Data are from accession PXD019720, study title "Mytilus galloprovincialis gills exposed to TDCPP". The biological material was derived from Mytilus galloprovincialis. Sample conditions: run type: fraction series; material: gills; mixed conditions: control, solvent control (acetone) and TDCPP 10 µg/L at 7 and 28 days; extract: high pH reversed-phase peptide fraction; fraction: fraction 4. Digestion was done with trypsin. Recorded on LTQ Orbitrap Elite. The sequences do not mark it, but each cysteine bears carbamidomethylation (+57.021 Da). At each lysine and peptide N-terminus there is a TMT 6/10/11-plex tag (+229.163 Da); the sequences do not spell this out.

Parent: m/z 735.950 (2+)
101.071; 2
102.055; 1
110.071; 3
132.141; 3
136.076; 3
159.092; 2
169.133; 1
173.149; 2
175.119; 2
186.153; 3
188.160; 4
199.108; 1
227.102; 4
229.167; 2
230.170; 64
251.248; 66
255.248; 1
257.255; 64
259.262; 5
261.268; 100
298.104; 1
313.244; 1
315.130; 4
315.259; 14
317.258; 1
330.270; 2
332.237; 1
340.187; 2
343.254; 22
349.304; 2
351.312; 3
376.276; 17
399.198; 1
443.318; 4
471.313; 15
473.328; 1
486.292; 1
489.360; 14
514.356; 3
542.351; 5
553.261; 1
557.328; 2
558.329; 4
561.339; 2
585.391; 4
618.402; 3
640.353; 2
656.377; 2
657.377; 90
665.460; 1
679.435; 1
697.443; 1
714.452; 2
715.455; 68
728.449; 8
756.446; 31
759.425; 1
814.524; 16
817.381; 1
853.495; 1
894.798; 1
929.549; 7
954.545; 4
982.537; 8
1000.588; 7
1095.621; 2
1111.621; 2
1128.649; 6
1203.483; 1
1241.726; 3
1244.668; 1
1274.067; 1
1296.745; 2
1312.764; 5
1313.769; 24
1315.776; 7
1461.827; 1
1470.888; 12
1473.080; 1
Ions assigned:
ion	m/z
y1 +K	376.276
y2 +L	489.360
y3 +E	618.402
y4 +P	715.455
y5 +V	814.524
y6 +D	929.549
y7 +A	1000.588
y8 +Q	1128.649
b1 +L	343.254
b2 +Q	471.313
b3 +A	542.351
b4 +D	657.377
b5 +V	756.446
b6 +P	853.495
b7 +E	982.537
b8 +L	1095.621
y4-18	697.443
y8-17	1111.621
b4-17	640.353
a1	315.259
a2	443.318
a3	514.356
a5	728.449
a7	954.545
prec	1470.888
internal PE-28	199.108
internal PE	227.102
internal QAD	315.130
internal PEL	340.187
Imm-Q	101.071
Imm-E	102.055
cleaved tag	230.170
Proposed peptide: LQADVPELK
Confidence: very high
Chemical formula: C61[13C]8H117N13[15N]2O19
Calculated mass: 1469.8859 Da
Matched intensity: 56%
Backbone bonds with an ion: 8 of 8
Organism: Mytilus galloprovincialis
Precursor neutral mass: 1469.885 Da